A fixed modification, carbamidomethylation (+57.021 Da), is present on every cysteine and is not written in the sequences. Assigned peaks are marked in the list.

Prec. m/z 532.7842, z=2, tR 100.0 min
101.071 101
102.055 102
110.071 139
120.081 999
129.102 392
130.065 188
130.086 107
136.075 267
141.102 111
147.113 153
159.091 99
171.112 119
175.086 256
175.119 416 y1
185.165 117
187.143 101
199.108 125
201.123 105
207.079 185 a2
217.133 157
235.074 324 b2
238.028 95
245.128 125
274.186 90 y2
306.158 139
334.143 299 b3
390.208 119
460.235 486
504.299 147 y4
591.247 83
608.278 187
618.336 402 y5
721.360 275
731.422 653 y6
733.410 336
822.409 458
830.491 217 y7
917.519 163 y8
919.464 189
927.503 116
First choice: M(ox)SVLNMVVR - confident, 99%
Mods: oxidation on M1
Matched intensity: 32%
Protein's organism: Homo sapiens
Measured neutral mass: 1063.554 Da
Order taken from the database: M6-V7

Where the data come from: Origin (species): Homo sapiens. The proteins were cleaved with trypsin. Precursors were fragmented using HCD.